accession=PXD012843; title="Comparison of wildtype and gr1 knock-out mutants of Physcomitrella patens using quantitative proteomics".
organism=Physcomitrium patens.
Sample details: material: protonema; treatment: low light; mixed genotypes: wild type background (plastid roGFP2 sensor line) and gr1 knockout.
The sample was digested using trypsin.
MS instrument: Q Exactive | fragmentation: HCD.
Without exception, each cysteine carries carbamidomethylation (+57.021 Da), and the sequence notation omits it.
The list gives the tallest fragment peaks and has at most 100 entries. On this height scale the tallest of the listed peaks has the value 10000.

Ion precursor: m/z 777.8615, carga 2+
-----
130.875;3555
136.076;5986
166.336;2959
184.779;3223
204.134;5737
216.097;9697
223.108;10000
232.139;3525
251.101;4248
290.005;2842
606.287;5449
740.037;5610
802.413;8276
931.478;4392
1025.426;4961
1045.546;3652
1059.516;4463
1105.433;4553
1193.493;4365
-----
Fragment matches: y5 at 606.287; y7 at 802.413; y10 at 1059.516; b2 at 251.101; a2 at 223.108; Y immonium at 136.076
Rank 1: SYGSTGAEPVAEQMK, strong
Modifications: none
Chemical formula: C65H103N17O25S
Calculated mass: 1553.7032 Da
Share of listed intensity explained: 39%
Protein: argininosuccinate lyase (LOC112295280, A0A2K1J0X5)
Organism: Physcomitrium patens
Observed mass: 1553.708 Da